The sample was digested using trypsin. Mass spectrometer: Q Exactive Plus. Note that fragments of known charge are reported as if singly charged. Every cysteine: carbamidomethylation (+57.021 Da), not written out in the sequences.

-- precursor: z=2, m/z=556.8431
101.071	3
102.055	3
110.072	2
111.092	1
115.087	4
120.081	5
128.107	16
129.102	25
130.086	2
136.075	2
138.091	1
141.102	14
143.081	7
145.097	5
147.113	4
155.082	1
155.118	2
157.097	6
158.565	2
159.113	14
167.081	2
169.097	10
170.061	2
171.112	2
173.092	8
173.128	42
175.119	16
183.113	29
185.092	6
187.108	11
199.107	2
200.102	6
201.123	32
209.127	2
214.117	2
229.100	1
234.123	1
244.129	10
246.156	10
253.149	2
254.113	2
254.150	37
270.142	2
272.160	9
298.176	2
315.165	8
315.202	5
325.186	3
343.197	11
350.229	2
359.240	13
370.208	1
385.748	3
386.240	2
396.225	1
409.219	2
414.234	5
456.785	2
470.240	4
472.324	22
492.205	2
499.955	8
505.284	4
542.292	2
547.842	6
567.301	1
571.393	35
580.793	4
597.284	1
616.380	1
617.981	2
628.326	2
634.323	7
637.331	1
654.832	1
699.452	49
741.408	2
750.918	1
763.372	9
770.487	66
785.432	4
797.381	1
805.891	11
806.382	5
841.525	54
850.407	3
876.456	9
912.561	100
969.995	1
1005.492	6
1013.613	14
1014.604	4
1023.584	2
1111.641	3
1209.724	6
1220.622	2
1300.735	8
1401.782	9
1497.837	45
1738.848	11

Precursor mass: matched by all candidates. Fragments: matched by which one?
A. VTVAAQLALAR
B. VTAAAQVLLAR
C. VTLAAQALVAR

The peptide is VTAAAQVLLAR (B). The b and y ion matches total 7 for A, 18 for B and 6 for C.

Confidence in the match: very strong, 99%
Peak identities:
101.071 → imm Q
115.087 → int(AA-CO)
143.081 → int(AA)
145.097 → int(TA-CO)
155.082 → int(TA-H2O)
173.092 → int(TA)
173.128 → a2
175.119 → y1
183.113 → b2-H2O
200.102 → int(AQ)
201.123 → b2
214.117 → int(AAA)
244.129 → int(TAA)
246.156 → y2
254.150 → b3-H2O
272.160 → b3
315.165 → int(TAAA)
315.202 → a4
325.186 → b4-H2O
343.197 → b4
350.229 → y6 2+
359.240 → y3
370.208 → int(AAQV)
385.748 → y7 2+
386.240 → a5
396.225 → b5-H2O
414.234 → b5
456.785 → y9 2+
472.324 → y4
542.292 → b6
547.842 → parent-H2O 2+
571.393 → y5
699.452 → y6
770.487 → y7
841.525 → y8
912.561 → y9
1013.613 → y10